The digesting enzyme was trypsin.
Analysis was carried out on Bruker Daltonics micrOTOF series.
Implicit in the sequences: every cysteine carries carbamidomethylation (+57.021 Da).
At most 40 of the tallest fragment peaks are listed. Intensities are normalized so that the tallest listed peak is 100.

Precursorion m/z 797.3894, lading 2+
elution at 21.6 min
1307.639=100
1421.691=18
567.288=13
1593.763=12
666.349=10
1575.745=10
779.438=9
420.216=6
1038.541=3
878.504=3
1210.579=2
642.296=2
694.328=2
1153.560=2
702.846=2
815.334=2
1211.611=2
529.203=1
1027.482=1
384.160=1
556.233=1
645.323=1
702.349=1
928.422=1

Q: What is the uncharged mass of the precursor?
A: 1592.764 Da; that is (m/z − 1.00728) times 2.

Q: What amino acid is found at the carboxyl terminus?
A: K = lysine.

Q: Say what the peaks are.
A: 420.216 -> y4, 567.288 -> y5 +F, 666.349 -> y6 +V, 779.438 -> y7 +L, 878.504 -> y8 +V, 1038.541 -> y9 +C, 1153.560 -> y10 +D, 1210.579 -> y11 +G, 1307.639 -> y12 +P, 1421.691 -> y13 +N, 556.233 -> b6, 815.334 -> b8 +CV, 928.422 -> b9 +L, 1027.482 -> b10 +V, 645.323 -> y12-H2O++, 702.349 -> y13-H2O++, 1593.763 -> precursor, 642.296 -> int PGDCVL, 702.846 -> y13-H2O++ iso1

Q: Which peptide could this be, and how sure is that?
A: ATNPGDCVLVFGDTK
Certainty: 98%

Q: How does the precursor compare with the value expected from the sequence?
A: m/z calculated: 797.3825. Resulting error: +8.6 ppm.

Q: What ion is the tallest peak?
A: The peak at m/z 1307.639 comes from y12, that is, the last 12 residues (PGDCVLVFGDTK), charge 1+.